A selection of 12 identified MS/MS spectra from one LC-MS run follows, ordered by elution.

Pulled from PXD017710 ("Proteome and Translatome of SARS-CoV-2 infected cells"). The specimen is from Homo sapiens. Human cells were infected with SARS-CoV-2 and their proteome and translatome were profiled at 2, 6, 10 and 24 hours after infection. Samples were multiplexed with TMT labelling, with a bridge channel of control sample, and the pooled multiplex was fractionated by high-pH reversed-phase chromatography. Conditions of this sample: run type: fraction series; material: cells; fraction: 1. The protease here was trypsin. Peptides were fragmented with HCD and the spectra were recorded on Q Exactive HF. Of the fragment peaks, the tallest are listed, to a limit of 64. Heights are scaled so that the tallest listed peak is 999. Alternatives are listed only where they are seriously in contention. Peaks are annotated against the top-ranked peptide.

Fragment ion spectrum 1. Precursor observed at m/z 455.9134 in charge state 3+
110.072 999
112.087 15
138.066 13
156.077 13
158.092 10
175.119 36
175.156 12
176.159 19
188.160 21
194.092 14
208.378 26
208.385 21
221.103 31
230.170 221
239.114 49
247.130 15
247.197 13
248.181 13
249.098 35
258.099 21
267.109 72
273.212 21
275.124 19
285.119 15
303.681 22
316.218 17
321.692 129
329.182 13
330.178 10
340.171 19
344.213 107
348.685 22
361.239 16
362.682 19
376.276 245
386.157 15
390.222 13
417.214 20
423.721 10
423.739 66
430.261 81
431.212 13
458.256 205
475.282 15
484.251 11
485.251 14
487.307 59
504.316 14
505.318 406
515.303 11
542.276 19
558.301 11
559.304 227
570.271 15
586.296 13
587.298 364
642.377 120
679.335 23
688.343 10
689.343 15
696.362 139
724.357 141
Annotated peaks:
m/z 376.276: y1
m/z 505.318: y2
m/z 642.377: y3
m/z 321.692: y3^2
m/z 390.222: y4^2
m/z 344.213: b1
m/z 458.256: b2
m/z 587.298: b3
m/z 724.357: b4
m/z 362.682: b4^2
m/z 431.212: b5^2
m/z 487.307: y2-H2O
m/z 570.271: b3-NH3
m/z 316.218: a1
m/z 430.261: a2
m/z 559.304: a3
m/z 696.362: a4
m/z 239.114: int EH-CO
m/z 247.130: int HH-CO
m/z 249.098: int EH-H2O
m/z 267.109: int EH
m/z 275.124: int HH
m/z 110.072: imm H
m/z 230.170: intact tag
Likeliest peptide: (+229.16)-NNEHHEK(+229.16)
P(correct): 99%
Not ruled out: nothing close
PTMs: a TMT 6/10/11-plex tag on the N-terminus and a TMT 6/10/11-plex tag on K7; Chemical formula: C52[13C]8H94N16[15N]2O18; Monoisotopic mass: 1364.7203 Da; Explained intensity: 84%; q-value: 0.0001

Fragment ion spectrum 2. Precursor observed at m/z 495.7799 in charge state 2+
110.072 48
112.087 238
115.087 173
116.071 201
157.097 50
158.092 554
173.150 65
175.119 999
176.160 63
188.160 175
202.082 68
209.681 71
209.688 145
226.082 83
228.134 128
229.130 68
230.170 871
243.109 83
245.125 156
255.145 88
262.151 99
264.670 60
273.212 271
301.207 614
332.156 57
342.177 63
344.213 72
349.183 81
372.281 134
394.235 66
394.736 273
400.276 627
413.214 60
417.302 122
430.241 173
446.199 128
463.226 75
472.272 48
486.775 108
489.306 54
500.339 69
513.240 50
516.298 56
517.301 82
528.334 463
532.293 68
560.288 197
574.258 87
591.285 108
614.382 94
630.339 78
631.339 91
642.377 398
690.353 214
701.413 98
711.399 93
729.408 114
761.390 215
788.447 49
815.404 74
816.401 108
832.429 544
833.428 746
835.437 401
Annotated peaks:
m/z 175.119: y1
m/z 262.151: y2
m/z 349.183: y3
m/z 463.226: y4
m/z 591.285: y5
m/z 690.353: y6
m/z 301.207: b1
m/z 400.276: b2
m/z 528.334: b3
m/z 642.377: b4
m/z 729.408: b5
m/z 158.092: y1-NH3
m/z 245.125: y2-NH3
m/z 332.156: y3-NH3
m/z 446.199: y4-NH3
m/z 574.258: y5-NH3
m/z 711.399: b5-H2O
m/z 273.212: a1
m/z 372.281: a2
m/z 500.339: a3
m/z 614.382: a4
m/z 701.413: a5
m/z 486.775: parent-H2O^2
m/z 202.082: int NS
m/z 228.134: int VQ
m/z 243.109: int QN
m/z 342.177: int VQN
m/z 112.087: imm R-NH3
m/z 230.170: intact tag
Likeliest peptide: (+229.16)-AVQNSSR
P(correct): 99%
Not ruled out: nothing close
PTMs: a TMT 6/10/11-plex tag on the N-terminus; Chemical formula: C37[13C]4H72N13[15N]O14; Monoisotopic mass: 989.5457 Da; Explained intensity: 59%; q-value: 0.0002

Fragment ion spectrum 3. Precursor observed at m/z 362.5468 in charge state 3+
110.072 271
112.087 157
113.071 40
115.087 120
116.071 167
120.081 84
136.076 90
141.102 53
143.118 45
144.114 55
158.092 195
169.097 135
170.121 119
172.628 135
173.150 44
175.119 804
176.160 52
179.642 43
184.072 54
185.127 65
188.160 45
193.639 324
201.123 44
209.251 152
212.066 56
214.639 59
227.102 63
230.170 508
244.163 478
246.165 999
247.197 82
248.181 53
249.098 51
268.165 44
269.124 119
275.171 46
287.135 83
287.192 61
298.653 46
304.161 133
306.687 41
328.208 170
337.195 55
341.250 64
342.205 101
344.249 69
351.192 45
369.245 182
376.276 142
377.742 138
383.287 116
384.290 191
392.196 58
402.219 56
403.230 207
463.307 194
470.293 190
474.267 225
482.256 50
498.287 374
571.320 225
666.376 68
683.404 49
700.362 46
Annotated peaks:
m/z 175.119: y1
m/z 304.161: y2
m/z 403.230: y3
m/z 474.267: y4
m/z 571.320: y5
m/z 700.362: y6
m/z 193.639: b1^2
m/z 306.687: b3^2
m/z 683.404: b4
m/z 342.205: b4^2
m/z 158.092: y1-NH3
m/z 287.135: y2-NH3
m/z 498.287: b2-NH3
m/z 666.376: b4-NH3
m/z 268.165: int PAV
m/z 112.087: imm R-NH3
m/z 230.170: intact tag
Likeliest peptide: (+229.16)-REPAVER
P(correct): 99%
Not ruled out: nothing close
PTMs: a TMT 6/10/11-plex tag on the N-terminus; Chemical formula: C43[13C]4H81N14[15N]O14; Monoisotopic mass: 1084.6192 Da; Explained intensity: 39%; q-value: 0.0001

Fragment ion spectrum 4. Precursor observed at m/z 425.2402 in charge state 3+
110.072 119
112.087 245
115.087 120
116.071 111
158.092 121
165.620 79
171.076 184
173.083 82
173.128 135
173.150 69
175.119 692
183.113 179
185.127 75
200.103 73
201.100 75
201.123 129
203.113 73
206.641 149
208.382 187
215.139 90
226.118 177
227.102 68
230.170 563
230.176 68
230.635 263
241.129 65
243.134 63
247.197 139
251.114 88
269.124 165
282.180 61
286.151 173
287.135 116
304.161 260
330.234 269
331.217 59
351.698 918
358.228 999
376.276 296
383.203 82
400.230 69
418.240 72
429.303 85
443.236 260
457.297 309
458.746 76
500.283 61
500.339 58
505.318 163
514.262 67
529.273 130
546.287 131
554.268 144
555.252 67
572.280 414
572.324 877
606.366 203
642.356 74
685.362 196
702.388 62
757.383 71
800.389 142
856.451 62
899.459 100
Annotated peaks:
m/z 175.119: y1
m/z 304.161: y2
m/z 230.635: y3^2
m/z 702.388: y5
m/z 351.698: y5^2
m/z 458.746: y7^2
m/z 358.228: b1
m/z 457.297: b2
m/z 572.324: b3
m/z 158.092: y1-NH3
m/z 286.151: y2-H2O
m/z 287.135: y2-NH3
m/z 443.236: y3-NH3
m/z 572.280: y4-NH3
m/z 685.362: y5-NH3
m/z 800.389: y6-NH3
m/z 899.459: y7-NH3
m/z 330.234: a1
m/z 429.303: a2
m/z 215.139: int LE-CO
m/z 243.134: int LE
m/z 514.262: int DLER
m/z 112.087: imm R-NH3
m/z 230.170: intact tag
Likeliest peptide: (+229.16)-QVDLERER
P(correct): 99%
Not ruled out: nothing close
PTMs: a TMT 6/10/11-plex tag on the N-terminus; Chemical formula: C50[13C]4H93N16[15N]O18; Monoisotopic mass: 1272.6989 Da; Explained intensity: 63%; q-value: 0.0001

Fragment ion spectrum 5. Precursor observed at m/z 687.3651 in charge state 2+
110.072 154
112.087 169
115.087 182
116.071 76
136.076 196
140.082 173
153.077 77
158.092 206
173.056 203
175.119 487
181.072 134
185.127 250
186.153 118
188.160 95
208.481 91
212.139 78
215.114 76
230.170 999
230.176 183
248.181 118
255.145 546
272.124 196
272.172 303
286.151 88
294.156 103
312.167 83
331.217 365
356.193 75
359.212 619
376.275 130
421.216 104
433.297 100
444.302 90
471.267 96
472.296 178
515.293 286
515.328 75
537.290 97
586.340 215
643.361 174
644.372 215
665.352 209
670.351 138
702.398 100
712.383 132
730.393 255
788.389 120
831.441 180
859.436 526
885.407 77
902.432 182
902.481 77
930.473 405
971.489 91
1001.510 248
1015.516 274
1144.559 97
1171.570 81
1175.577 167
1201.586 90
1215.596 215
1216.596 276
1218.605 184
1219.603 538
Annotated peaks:
m/z 175.119: y1
m/z 272.172: y2
m/z 515.293: y5
m/z 788.389: y8
m/z 902.432: y9
m/z 1015.516: y10
m/z 359.212: b1
m/z 472.296: b2
m/z 586.340: b3
m/z 643.361: b4
m/z 730.393: b5
m/z 859.436: b6
m/z 930.473: b7
m/z 1001.510: b8
m/z 158.092: y1-NH3
m/z 255.145: y2-NH3
m/z 356.193: y3-NH3
m/z 885.407: y9-NH3
m/z 712.383: b5-H2O
m/z 331.217: a1
m/z 444.302: a2
m/z 702.398: a5
m/z 831.441: a6
m/z 902.481: a7
m/z 272.124: int EAA
m/z 112.087: imm R-NH3
m/z 230.170: intact tag
Likeliest peptide: (+229.16)-ELNGSEAATPR
P(correct): 99%
Not ruled out: nothing close
PTMs: a TMT 6/10/11-plex tag on the N-terminus; Chemical formula: C54[13C]4H97N16[15N]O21; Monoisotopic mass: 1372.7149 Da; Explained intensity: 58%; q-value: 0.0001

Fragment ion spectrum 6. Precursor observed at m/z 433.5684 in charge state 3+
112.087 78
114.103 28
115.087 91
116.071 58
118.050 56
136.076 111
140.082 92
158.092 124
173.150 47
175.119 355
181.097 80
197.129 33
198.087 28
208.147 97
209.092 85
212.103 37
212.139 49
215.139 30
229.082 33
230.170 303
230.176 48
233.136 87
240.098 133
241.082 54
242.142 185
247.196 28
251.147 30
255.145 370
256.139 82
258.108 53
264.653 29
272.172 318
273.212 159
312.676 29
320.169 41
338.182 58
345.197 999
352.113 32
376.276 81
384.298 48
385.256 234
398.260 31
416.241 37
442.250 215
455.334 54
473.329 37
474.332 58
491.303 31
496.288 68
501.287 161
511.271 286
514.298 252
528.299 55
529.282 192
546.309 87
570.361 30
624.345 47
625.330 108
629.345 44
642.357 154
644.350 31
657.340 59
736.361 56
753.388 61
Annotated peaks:
m/z 175.119: y1
m/z 272.172: y2
m/z 385.256: y3
m/z 514.298: y4
m/z 642.357: y5
m/z 345.197: b1
m/z 442.250: b2
m/z 529.282: b3
m/z 657.340: b4
m/z 158.092: y1-NH3
m/z 255.145: y2-NH3
m/z 496.288: y4-H2O
m/z 624.345: y5-H2O
m/z 625.330: y5-NH3
m/z 312.676: y5-H2O^2
m/z 753.388: y6-NH3
m/z 511.271: b3-H2O
m/z 501.287: a3
m/z 629.345: a4
m/z 240.098: int QE-H2O
m/z 258.108: int QE
m/z 112.087: imm R-NH3
m/z 230.170: intact tag
Likeliest peptide: (+229.16)-DPSQQELPR
P(correct): 99%
Not ruled out: nothing close
PTMs: a TMT 6/10/11-plex tag on the N-terminus; Chemical formula: C52[13C]4H92N15[15N]O19; Monoisotopic mass: 1297.6829 Da; Explained intensity: 66%; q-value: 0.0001

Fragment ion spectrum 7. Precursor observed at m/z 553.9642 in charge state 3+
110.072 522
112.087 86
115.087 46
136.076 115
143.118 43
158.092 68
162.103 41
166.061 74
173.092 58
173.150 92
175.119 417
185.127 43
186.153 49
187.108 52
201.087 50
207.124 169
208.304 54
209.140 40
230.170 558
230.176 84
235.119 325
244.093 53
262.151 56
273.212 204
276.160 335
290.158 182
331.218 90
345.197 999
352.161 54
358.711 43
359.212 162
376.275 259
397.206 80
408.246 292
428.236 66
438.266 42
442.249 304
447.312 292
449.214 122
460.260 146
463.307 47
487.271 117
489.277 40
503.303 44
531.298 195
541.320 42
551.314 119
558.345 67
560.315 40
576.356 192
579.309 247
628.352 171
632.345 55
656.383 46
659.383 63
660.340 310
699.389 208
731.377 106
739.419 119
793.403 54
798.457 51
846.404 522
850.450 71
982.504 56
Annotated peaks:
m/z 376.275: y1
m/z 447.312: y2
m/z 576.356: y3
m/z 739.419: y4
m/z 982.504: y6
m/z 345.197: b1
m/z 442.249: b2
m/z 579.309: b3
m/z 290.158: b3^2
m/z 793.403: b5
m/z 397.206: b5^2
m/z 558.345: y3-H2O
m/z 850.450: y5-NH3
m/z 551.314: a3
m/z 352.161: int HVD
m/z 449.214: int PHVD
m/z 110.072: imm H
m/z 136.076: imm Y
m/z 230.170: intact tag
Likeliest peptide: (+229.16)-DPHVDQYEAK(+229.16)
P(correct): 99%
Not ruled out: nothing close
PTMs: a TMT 6/10/11-plex tag on the N-terminus and a TMT 6/10/11-plex tag on K10; Chemical formula: C68[13C]8H116N16[15N]2O23; Monoisotopic mass: 1658.8670 Da; Explained intensity: 45%; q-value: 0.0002

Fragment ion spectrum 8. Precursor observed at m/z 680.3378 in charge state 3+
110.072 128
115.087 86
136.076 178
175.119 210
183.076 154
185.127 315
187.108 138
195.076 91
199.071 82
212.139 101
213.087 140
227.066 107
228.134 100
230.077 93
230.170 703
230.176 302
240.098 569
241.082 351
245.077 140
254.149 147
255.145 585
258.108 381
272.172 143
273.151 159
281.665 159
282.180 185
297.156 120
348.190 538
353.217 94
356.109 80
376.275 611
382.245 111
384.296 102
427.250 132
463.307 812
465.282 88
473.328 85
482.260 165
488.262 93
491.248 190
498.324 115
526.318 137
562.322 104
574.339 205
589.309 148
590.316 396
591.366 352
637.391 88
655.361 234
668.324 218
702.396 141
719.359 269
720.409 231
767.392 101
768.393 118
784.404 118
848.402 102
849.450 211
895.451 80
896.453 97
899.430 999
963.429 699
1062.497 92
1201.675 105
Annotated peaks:
m/z 376.275: y1
m/z 463.307: y2
m/z 591.366: y3
m/z 720.409: y4
m/z 849.450: y5
m/z 491.248: b2
m/z 590.316: b3
m/z 719.359: b4
m/z 848.402: b5
m/z 963.429: b6
m/z 1062.497: b7
m/z 574.339: y3-NH3
m/z 702.396: y4-H2O
m/z 427.250: b2-CH4SO
m/z 526.318: b3-CH4SO
m/z 655.361: b4-CH4SO
m/z 784.404: b5-CH4SO
m/z 899.430: b6-CH4SO
m/z 562.322: a3
m/z 230.170: intact tag
Likeliest peptide: (+229.16)-M(+15.99)NVEEDVQEEQSK(+229.16)
P(correct): 99%
Not ruled out: nothing close
PTMs: a TMT 6/10/11-plex tag on the N-terminus, oxidation on M1 and a TMT 6/10/11-plex tag on K13; Chemical formula: C78[13C]8H141N19[15N]2O33S; Monoisotopic mass: 2037.9930 Da; Explained intensity: 47%; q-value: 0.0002

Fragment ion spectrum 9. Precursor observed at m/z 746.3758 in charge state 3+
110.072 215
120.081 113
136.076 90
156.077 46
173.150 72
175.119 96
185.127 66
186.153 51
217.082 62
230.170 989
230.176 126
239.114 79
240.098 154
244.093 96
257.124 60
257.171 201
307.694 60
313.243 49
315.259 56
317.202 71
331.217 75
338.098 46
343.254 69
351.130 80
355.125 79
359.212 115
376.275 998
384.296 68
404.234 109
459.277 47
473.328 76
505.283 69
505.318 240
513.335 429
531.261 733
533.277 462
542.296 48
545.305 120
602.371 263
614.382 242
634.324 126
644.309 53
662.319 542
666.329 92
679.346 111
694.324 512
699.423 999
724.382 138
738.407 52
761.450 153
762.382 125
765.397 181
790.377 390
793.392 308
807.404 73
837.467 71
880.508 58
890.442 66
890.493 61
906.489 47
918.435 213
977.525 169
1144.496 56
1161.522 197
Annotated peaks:
m/z 376.275: y1
m/z 513.335: y2
m/z 257.171: y2^2
m/z 614.382: y3
m/z 307.694: y3^2
m/z 761.450: y4
m/z 890.493: y5
m/z 977.525: y6
m/z 317.202: b1
m/z 404.234: b2
m/z 533.277: b3
m/z 662.319: b4
m/z 790.377: b5
m/z 918.435: b6
m/z 1161.522: b8
m/z 644.309: b4-H2O
m/z 1144.496: b8-NH3
m/z 505.283: a3
m/z 634.324: a4
m/z 762.382: a5
m/z 217.082: int SE
m/z 239.114: int TH
m/z 244.093: int QD
m/z 257.124: int QQ
m/z 110.072: imm H
m/z 120.081: imm F
m/z 230.170: intact tag
Likeliest peptide: (+229.16)-SSEEQQQDVSEFTHK(+229.16)
P(correct): 99%
Not ruled out: nothing close
PTMs: a TMT 6/10/11-plex tag on the N-terminus and a TMT 6/10/11-plex tag on K15; Chemical formula: C89[13C]8H151N23[15N]2O35; Monoisotopic mass: 2236.1013 Da; Explained intensity: 53%; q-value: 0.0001
Likely interfering peptide: (+229.16)-EGDYVPPEK(+229.16) [z=2] - y2 505.318, b3 531.261, y3 602.371, b4 694.324, y4 699.423, b5 793.392, b6 890.442

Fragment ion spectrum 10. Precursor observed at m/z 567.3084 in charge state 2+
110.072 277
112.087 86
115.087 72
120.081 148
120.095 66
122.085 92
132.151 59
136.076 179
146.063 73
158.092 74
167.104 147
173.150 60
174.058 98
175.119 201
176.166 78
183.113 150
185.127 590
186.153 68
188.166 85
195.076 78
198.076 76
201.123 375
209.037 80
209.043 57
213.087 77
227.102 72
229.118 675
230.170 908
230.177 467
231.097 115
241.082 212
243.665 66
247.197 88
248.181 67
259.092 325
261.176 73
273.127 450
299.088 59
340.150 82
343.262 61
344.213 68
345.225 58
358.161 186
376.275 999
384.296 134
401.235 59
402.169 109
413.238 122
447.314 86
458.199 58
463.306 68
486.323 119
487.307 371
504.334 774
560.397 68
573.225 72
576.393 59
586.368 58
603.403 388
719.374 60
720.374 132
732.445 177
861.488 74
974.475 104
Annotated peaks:
m/z 376.275: y1
m/z 504.334: y2
m/z 603.403: y3
m/z 732.445: y4
m/z 861.488: y5
m/z 174.058: b1
m/z 273.127: b2
m/z 402.169: b3
m/z 486.323: y2-H2O
m/z 487.307: y2-NH3
m/z 146.063: a1
m/z 340.150: int VEE-H2O
m/z 358.161: int VEE
m/z 230.170: intact tag
Likeliest peptide: (+42.01)-MVEEVQK(+229.16)
P(correct): 99%
Not ruled out: nothing close
PTMs: acetylation on the N-terminus and a TMT 6/10/11-plex tag on K7; Chemical formula: C46[13C]4H85N10[15N]O16S; Monoisotopic mass: 1132.6001 Da; Explained intensity: 42%; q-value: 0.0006

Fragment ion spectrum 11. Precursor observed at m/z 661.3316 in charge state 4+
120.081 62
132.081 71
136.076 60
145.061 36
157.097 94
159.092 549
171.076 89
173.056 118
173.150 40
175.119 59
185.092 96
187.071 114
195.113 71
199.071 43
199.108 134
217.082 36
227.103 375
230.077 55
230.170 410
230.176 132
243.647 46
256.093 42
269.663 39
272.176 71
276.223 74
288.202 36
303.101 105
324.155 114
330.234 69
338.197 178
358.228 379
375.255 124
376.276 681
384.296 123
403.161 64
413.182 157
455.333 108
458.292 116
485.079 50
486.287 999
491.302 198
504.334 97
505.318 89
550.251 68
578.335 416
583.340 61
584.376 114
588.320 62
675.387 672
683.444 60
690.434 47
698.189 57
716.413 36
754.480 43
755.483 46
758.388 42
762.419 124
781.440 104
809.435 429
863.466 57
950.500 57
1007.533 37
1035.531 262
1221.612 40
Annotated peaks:
m/z 376.276: y1
m/z 491.302: y2
m/z 578.335: y3
m/z 675.387: y4
m/z 338.197: y4^2
m/z 762.419: y5
m/z 863.466: y6
m/z 950.500: y7
m/z 358.228: b1
m/z 486.287: b2
m/z 583.340: b3
m/z 809.435: b5
m/z 1035.531: b7
m/z 1221.612: b8
m/z 330.234: a1
m/z 458.292: a2
m/z 781.440: a5
m/z 1007.533: a7
m/z 145.061: int GD-CO
m/z 157.097: int SP-CO
m/z 173.056: int GD
m/z 185.092: int SP
m/z 187.071: int GE
m/z 195.113: int PP
m/z 199.071: int ES-H2O
m/z 199.108: int PE-CO
m/z 217.082: int ES
m/z 227.103: int PE
m/z 230.077: int GDG
m/z 324.155: int PPE
m/z 413.182: int PEW
m/z 550.251: int PPEPE
m/z 159.092: imm W
m/z 230.170: intact tag
Likeliest peptide: (+229.16)-QQPPEPEWIGDGESTSPSDK(+229.16)
P(correct): 99%
Not ruled out: nothing close
PTMs: a TMT 6/10/11-plex tag on the N-terminus and a TMT 6/10/11-plex tag on K20; Chemical formula: C109[13C]8H178N26[15N]2O41; Monoisotopic mass: 2641.2913 Da; Explained intensity: 78%; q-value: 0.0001

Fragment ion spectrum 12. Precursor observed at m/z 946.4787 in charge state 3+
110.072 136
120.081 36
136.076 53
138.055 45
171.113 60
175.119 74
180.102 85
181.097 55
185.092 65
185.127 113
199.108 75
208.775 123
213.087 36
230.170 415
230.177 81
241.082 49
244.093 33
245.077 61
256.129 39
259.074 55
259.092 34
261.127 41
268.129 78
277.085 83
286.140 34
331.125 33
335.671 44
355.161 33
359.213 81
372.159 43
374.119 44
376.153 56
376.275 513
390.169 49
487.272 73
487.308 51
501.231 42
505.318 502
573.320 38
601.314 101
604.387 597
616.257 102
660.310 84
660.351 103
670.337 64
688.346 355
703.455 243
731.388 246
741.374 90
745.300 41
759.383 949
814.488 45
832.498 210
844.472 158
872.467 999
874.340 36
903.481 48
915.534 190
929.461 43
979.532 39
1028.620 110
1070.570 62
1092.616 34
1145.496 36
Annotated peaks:
m/z 376.275: y1
m/z 505.318: y2
m/z 604.387: y3
m/z 703.455: y4
m/z 832.498: y5
m/z 979.532: y6
m/z 1092.616: y7
m/z 359.213: b1
m/z 487.272: b2
m/z 601.314: b3
m/z 688.346: b4
m/z 759.383: b5
m/z 872.467: b6
m/z 1070.570: b8
m/z 487.308: y2-H2O
m/z 814.488: y5-H2O
m/z 915.534: y6-CH4SO
m/z 1028.620: y7-CH4SO
m/z 670.337: b4-H2O
m/z 741.374: b5-H2O
m/z 573.320: a3
m/z 660.351: a4
m/z 731.388: a5
m/z 844.472: a6
m/z 171.113: int PT-CO
m/z 181.097: int PT-H2O
m/z 185.127: int AL
m/z 199.108: int PT
m/z 241.082: int EE-H2O
m/z 244.093: int QD
m/z 245.077: int DE
m/z 259.074: int M(+15.99)E-H2O
m/z 259.092: int EE
m/z 261.127: int LM(+15.99)
m/z 268.129: int PTS-H2O
m/z 277.085: int M(+15.99)E
m/z 286.140: int PTS
m/z 331.125: int SQD
m/z 372.159: int ELM(+15.99)-H2O
m/z 374.119: int DEE
m/z 376.153: int M(+15.99)EV
m/z 390.169: int ELM(+15.99)
m/z 501.231: int PTSSQ
m/z 616.257: int PTSSQD
m/z 230.170: intact tag
Likeliest peptide: (+229.16)-EQNSALPTSSQDEELM(+15.99)EVVEK(+229.16)
P(correct): 99%
Not ruled out: nothing close
PTMs: a TMT 6/10/11-plex tag on the N-terminus, oxidation on M16 and a TMT 6/10/11-plex tag on K21; Chemical formula: C113[13C]8H199N27[15N]2O46S; Monoisotopic mass: 2836.4054 Da; Explained intensity: 87%; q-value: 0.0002